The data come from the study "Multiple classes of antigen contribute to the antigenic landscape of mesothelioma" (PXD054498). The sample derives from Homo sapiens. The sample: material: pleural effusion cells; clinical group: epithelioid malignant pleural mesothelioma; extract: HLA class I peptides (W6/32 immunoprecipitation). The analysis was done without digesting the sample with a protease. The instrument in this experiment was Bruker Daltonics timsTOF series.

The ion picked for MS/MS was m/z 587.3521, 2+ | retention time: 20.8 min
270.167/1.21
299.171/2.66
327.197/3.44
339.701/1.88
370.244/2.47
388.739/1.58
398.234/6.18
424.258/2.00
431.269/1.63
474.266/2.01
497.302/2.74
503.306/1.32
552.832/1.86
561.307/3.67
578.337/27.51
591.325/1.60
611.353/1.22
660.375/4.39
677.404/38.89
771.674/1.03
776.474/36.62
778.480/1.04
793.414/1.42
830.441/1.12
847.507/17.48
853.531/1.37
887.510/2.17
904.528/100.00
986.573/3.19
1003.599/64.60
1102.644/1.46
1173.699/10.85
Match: AVVGAVVFQKR (confident, 99%)
Precursor mass error: -11.3 ppm; Explained intensity: 95%; Bonds covered: 7 of 10
Peaks accounted for: 431.27: y3 +QKR, 578.34: y4 +F, 677.40: y5 +V, 776.47: y6 +V, 388.74: y6²⁺, 847.51: y7 +A, 424.26: y7²⁺, 904.53: y8 +G, 1003.60: y9 +V, 327.20: b4, 398.23: b5 +A, 497.30: b6 +V, 561.31: y4-NH3, 660.38: y5-NH3, 887.51: y8-NH3, 986.57: y9-NH3, 370.24: a5, 1173.70: precursor, 474.27: internal VVFQ